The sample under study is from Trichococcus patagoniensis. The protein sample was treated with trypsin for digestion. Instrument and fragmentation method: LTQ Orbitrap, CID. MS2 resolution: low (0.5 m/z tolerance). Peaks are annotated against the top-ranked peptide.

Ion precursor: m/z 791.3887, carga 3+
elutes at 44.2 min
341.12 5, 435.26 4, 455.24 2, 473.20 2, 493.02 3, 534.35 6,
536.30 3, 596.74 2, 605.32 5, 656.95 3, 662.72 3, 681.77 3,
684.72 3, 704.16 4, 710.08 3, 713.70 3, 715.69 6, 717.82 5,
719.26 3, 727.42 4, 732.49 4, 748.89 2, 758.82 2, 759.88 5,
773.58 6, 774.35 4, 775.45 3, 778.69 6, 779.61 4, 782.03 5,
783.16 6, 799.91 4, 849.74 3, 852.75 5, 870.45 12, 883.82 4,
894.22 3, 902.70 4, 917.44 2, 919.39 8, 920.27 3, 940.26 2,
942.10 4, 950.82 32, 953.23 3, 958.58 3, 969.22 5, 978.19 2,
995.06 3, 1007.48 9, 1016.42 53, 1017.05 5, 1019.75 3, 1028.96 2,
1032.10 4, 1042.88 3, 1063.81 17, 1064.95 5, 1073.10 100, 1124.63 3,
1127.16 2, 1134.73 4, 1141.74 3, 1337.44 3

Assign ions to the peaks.
435.26 = y(3), 534.35 = y(4), 605.32 = y(5), 656.95 = y(11)^2+, 950.82 = y(16)^2+, 1016.42 = y(17)^2+, 1073.10 = y(18)^2+, 341.12 = b(3), 1007.48 = y(17)-H2O^2+, 1063.81 = y(18)-H2O^2+, 455.24 = b(4)-NH3

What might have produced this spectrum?
NIIMDETENQLSHEIAVM(+15.99)IR
Probability correct: 99%

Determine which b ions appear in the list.
b3.

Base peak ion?
m/z 1073.10 is due to y(18)^2+, that is, the last 18 residues (IMDETENQLSHEIAVMIR), charge 2+.

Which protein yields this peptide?
Ribonuclease Y (rny, A0A2T5ILG4), residues 156 to 175.